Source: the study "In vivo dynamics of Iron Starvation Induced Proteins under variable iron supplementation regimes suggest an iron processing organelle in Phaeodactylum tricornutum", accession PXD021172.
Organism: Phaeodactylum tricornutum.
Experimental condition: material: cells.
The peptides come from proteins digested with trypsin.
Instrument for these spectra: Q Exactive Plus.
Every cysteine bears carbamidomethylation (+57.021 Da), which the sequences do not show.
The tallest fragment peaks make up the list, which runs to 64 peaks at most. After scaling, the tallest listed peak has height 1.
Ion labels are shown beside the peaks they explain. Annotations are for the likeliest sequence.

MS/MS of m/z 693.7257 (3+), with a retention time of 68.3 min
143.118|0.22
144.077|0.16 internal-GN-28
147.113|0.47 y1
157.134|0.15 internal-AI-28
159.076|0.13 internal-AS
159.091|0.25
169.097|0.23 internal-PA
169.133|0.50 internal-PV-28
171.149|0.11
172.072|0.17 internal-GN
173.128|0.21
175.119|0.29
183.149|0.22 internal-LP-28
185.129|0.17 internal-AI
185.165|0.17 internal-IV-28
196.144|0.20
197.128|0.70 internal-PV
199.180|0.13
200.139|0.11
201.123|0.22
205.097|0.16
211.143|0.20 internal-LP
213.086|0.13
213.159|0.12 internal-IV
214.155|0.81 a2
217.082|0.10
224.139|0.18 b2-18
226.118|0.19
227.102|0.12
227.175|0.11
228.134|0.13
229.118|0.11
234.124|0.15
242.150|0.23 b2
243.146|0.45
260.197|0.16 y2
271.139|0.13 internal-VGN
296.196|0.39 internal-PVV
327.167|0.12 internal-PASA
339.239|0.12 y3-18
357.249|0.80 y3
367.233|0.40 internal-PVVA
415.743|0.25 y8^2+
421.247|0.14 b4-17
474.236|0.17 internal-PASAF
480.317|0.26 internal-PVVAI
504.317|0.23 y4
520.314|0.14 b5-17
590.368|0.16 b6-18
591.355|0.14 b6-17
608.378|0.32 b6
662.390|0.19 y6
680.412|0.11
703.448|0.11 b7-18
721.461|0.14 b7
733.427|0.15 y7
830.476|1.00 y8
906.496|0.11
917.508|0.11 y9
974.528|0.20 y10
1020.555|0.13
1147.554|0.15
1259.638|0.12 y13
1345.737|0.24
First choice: QLPVVAIVGNNGSPASAFPLK
P(correct): 99%
Other contenders: none close
Modified residues: none
Precursor mass error: +1.4 ppm
Matched intensity: 72%
Bonds covered: 13 of 20
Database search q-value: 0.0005
Protein match: Uncharacterized protein (PTTT1_LOCUS54989, A0A8J9SH94)
Position in protein: 46-66
Observed mass: 2078.155 Da
Cleavage: one end was not made by the enzyme
Order taken from the database: Q1-L2, P3-A6, G9-N11, S16-A17